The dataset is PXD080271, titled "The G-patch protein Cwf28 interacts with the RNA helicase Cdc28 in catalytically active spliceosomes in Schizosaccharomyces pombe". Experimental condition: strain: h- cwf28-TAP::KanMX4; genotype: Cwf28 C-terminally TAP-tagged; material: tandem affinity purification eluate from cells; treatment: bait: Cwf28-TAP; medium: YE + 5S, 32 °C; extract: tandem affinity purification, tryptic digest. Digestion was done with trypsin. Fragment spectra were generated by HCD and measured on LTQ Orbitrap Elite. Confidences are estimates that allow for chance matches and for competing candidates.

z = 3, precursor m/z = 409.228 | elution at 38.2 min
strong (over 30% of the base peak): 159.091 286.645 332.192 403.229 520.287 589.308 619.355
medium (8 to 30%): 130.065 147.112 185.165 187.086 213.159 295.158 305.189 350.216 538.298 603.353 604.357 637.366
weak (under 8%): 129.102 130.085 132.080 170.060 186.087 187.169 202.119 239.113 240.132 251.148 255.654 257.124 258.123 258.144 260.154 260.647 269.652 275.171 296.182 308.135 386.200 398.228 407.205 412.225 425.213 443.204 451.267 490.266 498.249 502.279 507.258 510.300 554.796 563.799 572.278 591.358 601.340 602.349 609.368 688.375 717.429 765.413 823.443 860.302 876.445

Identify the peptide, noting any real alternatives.
VIHTSVWAGQK (very strong)

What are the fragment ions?
y(4)+ 403.229, immonium W 159.091, y(5)+ 589.308, y(3)+ 332.192, b(6)-H2O+ 619.355, y(5)-NH3++ 286.645, b(5)-H2O+ 520.287, b(6)+ 637.366, b(5)+ 538.298, a(2)+ 185.165, y(5)++ 295.158, y(1)+ 147.112, b(2)+ 213.159, b(3)+ 350.216, y(1)-H2O+ 129.102, b(4)+ 451.267, y(9)++ 507.258, y(2)+ 275.171, y(4)++ 202.119, b(7)++ 412.225, y(2)-NH3+ 258.144, y(10)-H2O++ 554.796, a(6)+ 609.368, b(7)+ 823.443, y(10)++ 563.799, b(5)-H2O++ 260.647, internal HT 239.113, b(5)++ 269.652, a(5)+ 510.300, internal HTSV 425.213, y(6)+ 688.375, internal AGQ 257.124, internal GQ 186.087, y(1)-NH3+ 130.085, internal IH 251.148, y(5)-NH3+ 572.278, internal WAGQ 443.204, y(4)-NH3+ 386.200, y(9)-H2O++ 498.249, internal WA 258.123

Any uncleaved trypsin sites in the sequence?
None present.

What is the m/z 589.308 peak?
m/z 589.308 = y(5)+; the last 5 residues (WAGQK), charge 1+.